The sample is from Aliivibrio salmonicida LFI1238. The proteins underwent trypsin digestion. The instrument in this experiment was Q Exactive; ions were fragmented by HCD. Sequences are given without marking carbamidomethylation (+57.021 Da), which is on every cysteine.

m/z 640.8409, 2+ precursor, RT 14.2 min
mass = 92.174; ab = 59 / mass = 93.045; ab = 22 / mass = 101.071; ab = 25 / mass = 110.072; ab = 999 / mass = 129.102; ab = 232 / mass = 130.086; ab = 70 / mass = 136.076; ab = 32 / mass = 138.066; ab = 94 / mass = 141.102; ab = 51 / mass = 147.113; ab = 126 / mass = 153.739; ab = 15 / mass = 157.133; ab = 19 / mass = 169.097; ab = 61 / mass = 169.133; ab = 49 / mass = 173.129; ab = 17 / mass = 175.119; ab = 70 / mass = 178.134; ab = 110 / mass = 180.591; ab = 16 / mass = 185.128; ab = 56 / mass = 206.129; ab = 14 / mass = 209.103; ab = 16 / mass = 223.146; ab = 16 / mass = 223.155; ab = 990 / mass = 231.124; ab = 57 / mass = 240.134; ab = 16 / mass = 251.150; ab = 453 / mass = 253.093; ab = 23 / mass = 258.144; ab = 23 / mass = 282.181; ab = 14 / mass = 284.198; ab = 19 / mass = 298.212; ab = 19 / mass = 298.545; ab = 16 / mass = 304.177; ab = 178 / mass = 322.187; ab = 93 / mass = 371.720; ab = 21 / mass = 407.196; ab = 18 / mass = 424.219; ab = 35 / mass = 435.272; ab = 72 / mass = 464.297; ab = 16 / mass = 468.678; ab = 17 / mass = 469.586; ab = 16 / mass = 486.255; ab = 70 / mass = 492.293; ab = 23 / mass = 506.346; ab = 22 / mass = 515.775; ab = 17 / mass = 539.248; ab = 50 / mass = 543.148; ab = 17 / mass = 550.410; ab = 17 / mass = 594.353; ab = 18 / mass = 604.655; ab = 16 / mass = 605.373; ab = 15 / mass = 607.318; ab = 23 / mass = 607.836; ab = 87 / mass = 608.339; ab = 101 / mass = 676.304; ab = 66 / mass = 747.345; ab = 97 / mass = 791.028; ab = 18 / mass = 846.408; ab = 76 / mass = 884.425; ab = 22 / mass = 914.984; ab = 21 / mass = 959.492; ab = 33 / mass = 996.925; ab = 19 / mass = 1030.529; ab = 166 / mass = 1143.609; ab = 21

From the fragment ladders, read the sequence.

The precursor's neutral mass is 1279.667 Da, given m/z 640.8409 and charge 2+.

The y series goes from the C-terminus, and its starting value is water plus a proton (19.018):
y1 147.113: +128.095 = K
y3 424.219: +277.106 = a mass that would fit N + Y
y4 539.248: +115.029 = D
y5 676.304: +137.056 = H
y6 747.345: +71.041 = A
y7 846.408: +99.063 = V
y8 959.492: +113.084 = L/I
y9 1030.529: +71.037 = A
y10 1143.609: +113.080 = L/I
Between the last y ion and the whole peptide (MH+): 137.07 = H

b-ion series, N-terminus onward, starting at 1.007 (a proton):
b2 251.150: +250.143 = a mass that would fit H + L/I
b3 322.187: +71.037 = A
b4 435.272: +113.085 = L/I
b6 605.373: +170.101 = a mass that would fit A + V, or G + L/I

Putting the steps together: HLALVAHD(277.106 Da)K. This is not a full sequence. Mass does not tell L from I, so L stands for either.

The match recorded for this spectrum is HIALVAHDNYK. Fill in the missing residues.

- NY: calculated 277.106, observed 277.106
The whole peptide comes to 1279.667 Da, against 1279.667 measured.

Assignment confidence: secure, 99%
Fragment matches: 110.072 (imm H), 129.102 (y1-H2O), 130.086 (y1-NH3), 136.076 (imm Y), 147.113 (y1), 157.133 (int(IA-CO)), 185.128 (int(IA)), 209.103 (int(AH)), 223.155 (a2), 251.150 (b2), 253.093 (int(HD)), 284.198 (int(ALV)), 298.212 (int(IAL)), 304.177 (b3-H2O), 322.187 (b3), 371.720 (b7 2+), 407.196 (y3-NH3), 424.219 (y3), 435.272 (b4), 486.255 (b9 2+), 539.248 (y4), 605.373 (b6), 676.304 (y5), 747.345 (y6), 846.408 (y7), 959.492 (y8), 1030.529 (y9), 1143.609 (y10)